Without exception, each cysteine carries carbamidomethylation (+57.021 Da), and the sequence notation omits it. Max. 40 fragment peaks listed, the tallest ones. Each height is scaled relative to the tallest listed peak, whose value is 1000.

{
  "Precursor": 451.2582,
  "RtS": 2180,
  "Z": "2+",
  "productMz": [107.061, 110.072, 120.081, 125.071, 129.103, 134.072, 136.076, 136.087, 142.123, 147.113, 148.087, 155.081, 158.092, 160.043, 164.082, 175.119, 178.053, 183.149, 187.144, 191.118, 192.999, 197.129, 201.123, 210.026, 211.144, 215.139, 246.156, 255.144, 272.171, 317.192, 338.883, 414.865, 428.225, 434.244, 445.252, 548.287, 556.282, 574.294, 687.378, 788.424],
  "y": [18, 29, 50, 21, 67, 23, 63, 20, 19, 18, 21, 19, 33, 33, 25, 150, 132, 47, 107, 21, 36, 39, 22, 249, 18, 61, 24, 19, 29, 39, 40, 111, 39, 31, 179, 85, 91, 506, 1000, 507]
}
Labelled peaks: 175.12 is y1+; 246.16 is y2+; 317.19 is y3+; 445.25 is y4+; 574.29 is y5+; 687.38 is y6+; 788.42 is y7+; 215.14 is b2+; 158.09 is y1-NH3+; 428.23 is y4-NH3+; 556.28 is y5-H2O+; 197.13 is b2-H2O+; 187.14 is a2+
Proposed sequence: LTLEQAAR - very strong
Modifications: none
Precursor error: -1.1 ppm
Explained intensity: 69%
Bonds covered: 7 of 7
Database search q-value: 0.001
Taxon: Chlamydomonas reinhardtii
Observed mass: 900.502 Da
Specificity: one end was not made by the enzyme
Order not fixed by the main ion series: none

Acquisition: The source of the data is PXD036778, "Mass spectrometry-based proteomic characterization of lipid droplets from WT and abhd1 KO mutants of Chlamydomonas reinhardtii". Taxon: Chlamydomonas reinhardtii. The peptides result from digestion with trypsin. The instrument was Q Exactive HF.